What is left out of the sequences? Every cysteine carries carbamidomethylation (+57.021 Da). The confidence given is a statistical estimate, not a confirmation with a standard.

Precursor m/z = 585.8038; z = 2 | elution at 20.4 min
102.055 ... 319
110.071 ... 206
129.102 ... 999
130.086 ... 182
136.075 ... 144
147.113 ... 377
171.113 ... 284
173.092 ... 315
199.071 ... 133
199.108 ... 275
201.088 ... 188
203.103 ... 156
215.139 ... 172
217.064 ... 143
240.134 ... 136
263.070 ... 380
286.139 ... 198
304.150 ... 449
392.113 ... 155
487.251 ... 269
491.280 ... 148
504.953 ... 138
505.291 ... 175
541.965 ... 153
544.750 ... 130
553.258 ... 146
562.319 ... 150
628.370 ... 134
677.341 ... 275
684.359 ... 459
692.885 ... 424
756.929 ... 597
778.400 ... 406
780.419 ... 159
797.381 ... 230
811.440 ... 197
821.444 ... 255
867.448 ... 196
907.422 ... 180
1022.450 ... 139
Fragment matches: y(3) = 304.15 | y(7) = 684.36 | b(4) = 487.25 | b(7) = 780.42 | b(8) = 867.45 | y(3)-18 = 286.14 | a(2) = 203.10 | imm. E = 102.06
ID: TEKQPPVSPTS (55%)
Precursor neutral mass: 1169.593 Da

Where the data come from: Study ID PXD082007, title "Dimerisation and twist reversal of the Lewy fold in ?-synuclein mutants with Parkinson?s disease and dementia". Sample organism: Homo sapiens. The sample: material: brain; extract: sarkosyl-insoluble fraction; method: label-free LC-MS/MS, Q Exactive Plus. Peptides were produced with trypsin as the protease. Fragmentation mode: HCD.